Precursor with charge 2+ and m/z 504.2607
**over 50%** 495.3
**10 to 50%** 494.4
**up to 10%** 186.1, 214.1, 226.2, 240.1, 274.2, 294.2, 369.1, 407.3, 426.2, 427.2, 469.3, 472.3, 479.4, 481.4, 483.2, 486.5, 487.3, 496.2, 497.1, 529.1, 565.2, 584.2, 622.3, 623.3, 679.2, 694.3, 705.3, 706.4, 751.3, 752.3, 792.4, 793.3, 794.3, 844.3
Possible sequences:
1. QQEGASLFK - secure
Mods: none; Elemental formula: C44H70N12O15; Monoisotopic mass: 1006.5084 Da; Explained intensity: 72%; Cleavages seen: 4 of 8; Observed mass: 1006.507 Da; Residues whose order the peaks leave open: G4-A5, S6-L7, F8-K9
Matched peaks: {"495.3": "p-H2O^2", "494.4": "y4", "426.2": "b4-NH3", "622.3": "y6", "751.3": "y7", "240.1": "b2-NH3", "294.2": "y2", "369.1": "b3-NH3", "427.2": "b4-NH3 iso1", "623.3": "y6 iso1", "752.3": "y7 iso1"}

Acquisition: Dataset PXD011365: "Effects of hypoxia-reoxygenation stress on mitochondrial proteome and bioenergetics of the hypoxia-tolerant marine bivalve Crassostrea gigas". Taxonomy: Magallana gigas. Conditions of this sample: material: gill mitochondria; extract: phosphoprotein-enriched mitochondrial proteins. The protease here was trypsin. MS2 resolution: low (0.5 m/z tolerance).